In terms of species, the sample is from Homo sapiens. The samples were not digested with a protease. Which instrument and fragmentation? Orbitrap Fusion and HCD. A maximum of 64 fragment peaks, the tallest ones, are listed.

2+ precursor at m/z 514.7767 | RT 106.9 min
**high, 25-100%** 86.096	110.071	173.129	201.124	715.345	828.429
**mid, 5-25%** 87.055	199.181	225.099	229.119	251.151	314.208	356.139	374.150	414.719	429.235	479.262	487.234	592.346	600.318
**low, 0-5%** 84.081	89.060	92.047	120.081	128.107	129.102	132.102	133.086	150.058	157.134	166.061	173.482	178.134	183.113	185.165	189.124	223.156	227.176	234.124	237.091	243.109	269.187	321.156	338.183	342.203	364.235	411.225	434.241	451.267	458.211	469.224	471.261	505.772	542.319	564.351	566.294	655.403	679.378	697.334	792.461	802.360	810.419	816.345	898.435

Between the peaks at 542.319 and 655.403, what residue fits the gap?
With a residue mass of 113.084, leucine or isoleucine (L/I) matches the gap of 113.084.

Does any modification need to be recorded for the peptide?
No.

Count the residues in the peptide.
Peptide length = 9 residues.

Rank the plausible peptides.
{"SLLDILHSM": 0.99}

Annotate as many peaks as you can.
mz,ion
86.096,L/I immonium
110.071,H immonium
150.058,y1
173.129,a2
183.113,b2-H2O
199.181,int LL-CO
201.124,b2
223.156,int LH-CO
225.099,int HS
227.176,int LL
229.119,int LD
237.091,y2
251.151,int LH
314.208,b3
338.183,int LHS
342.203,int LLD
356.139,y3-H2O
364.235,int ILH
374.150,y3
411.225,b4-H2O
414.719,y7++
429.235,b4
451.267,int ILHS
469.224,y4-H2O
471.261,y8++
479.262,int DILH
487.234,y4
505.772,precursor-H2O++
542.319,b5
600.318,y5
655.403,b6
697.334,y6-H2O
715.345,y6
792.461,b7
810.419,y7-H2O
828.429,y7

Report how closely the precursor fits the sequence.
Theoretical m/z = 514.7759, thus error = +1.6 ppm.

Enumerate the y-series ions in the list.
y1, y2, y3, y4, y5, y6, y7 and y8.